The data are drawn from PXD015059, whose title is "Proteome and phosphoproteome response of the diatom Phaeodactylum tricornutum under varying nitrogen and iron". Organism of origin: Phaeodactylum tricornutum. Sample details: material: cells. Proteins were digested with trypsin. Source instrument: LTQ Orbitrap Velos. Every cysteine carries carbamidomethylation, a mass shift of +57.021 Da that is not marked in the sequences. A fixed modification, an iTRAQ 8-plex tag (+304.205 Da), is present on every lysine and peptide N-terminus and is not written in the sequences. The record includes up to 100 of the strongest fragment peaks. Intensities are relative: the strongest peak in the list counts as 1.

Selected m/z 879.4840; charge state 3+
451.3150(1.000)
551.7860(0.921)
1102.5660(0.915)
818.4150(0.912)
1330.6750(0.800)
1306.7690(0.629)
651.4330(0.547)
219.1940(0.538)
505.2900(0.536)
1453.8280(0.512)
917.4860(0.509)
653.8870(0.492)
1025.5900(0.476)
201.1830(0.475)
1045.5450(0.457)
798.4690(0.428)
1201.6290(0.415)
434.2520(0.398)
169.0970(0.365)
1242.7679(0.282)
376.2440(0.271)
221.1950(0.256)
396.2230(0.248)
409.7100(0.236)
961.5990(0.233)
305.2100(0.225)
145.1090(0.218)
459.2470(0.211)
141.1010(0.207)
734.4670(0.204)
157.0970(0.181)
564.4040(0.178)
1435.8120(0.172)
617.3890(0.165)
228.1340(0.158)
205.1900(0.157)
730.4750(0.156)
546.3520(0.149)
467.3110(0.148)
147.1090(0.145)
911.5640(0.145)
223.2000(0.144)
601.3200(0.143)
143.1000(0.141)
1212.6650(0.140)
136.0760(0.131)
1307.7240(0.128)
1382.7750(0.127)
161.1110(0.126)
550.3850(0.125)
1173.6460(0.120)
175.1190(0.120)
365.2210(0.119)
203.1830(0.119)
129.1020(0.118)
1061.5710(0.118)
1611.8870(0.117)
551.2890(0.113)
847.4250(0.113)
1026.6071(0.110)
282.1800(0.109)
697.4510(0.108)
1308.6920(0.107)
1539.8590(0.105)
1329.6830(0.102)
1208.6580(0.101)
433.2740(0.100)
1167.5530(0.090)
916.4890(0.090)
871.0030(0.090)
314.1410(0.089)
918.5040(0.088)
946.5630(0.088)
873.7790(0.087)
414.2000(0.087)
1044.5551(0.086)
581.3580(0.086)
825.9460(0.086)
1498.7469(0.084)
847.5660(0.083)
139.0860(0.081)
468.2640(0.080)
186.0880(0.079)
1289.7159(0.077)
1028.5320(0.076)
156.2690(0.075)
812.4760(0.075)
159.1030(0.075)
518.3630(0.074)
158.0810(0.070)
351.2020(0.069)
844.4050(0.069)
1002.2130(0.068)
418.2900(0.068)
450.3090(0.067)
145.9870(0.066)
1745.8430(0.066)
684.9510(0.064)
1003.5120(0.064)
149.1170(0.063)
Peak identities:
m/z 129.1020: GV-CO internal
m/z 141.1010: AP-CO internal
m/z 157.0970: GV internal
m/z 169.0970: AP internal
m/z 186.0880: QG internal
m/z 228.1340: VQ internal
m/z 282.1800: PAI internal
m/z 305.2100: whole tag
m/z 396.2230: PAIN internal
m/z 414.2000: QGVE internal
m/z 434.2520: b1
m/z 451.3150: y1
m/z 505.2900: b2
m/z 564.4040: y2
m/z 651.4330: y3
m/z 653.8870: y9++
m/z 734.4670: y4-CH4SO
m/z 798.4690: y4
m/z 818.4150: b5
m/z 917.4860: b6
m/z 961.5990: y6-CH4SO
m/z 1025.5900: y6
m/z 1045.5450: b7
m/z 1102.5660: b8
m/z 1173.6460: a9
m/z 1201.6290: b9
m/z 1242.7679: y9-CH4SO
m/z 1306.7690: y9
m/z 1330.6750: b10
m/z 1435.8120: y10
m/z 1498.7469: b12
First choice: Q(deam)APTDVQGVEPAINLM(ox)SLK (very strong)
Molecular formula: C101[13C]14H194N28[15N]2O37S
Calculated monoisotopic mass: 2635.4352 Da
Mass error: -1.9 ppm
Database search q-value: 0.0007
Protein: Uncharacterized protein (PHATR_54197, B5Y5F3)
Position in protein: 277-295
Order not fixed by the main ion series: P3-D5, P11-A12, N14-L15